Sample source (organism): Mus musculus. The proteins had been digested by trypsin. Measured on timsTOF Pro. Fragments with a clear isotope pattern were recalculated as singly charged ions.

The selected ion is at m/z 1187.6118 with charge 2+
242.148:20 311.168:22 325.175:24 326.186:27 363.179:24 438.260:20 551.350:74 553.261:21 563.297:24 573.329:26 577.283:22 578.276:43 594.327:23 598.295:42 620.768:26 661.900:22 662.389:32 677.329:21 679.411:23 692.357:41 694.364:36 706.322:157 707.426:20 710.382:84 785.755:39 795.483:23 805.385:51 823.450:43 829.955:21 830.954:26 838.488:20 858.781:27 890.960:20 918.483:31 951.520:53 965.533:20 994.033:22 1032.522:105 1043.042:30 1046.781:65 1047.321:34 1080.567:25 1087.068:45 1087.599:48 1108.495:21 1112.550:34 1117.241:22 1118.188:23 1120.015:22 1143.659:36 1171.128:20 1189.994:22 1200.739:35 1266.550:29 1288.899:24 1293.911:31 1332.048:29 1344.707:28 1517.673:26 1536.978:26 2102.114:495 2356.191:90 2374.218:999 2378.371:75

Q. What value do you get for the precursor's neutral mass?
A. The expression (m/z − 1.00728) × 2 evaluates to 2373.209 Da.

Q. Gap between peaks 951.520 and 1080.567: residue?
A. For a gap of 129.047, the match is glutamate (E), with residue mass 129.043.

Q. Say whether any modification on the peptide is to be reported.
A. No, nothing to report.

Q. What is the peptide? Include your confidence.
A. NSAPVQILQEYVNLVEDVDTK (confidence 99%)

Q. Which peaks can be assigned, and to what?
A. y5 (577.283) | y6 (706.322) | y7 (805.385) | y8 (918.483) | y9 (1032.522) | y18 (2102.114) | y19++ (1087.068) | b7 (710.382) | b9 (951.520) | b10 (1080.567) | y17-H2O++ (994.033) | y18-NH3++ (1043.042) | precursor (2374.218) | int PVQILQ (679.411)

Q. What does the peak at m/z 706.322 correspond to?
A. m/z: 706.322 | Ion: y6 | Description: the last 6 residues (EDVDTK), charge 1+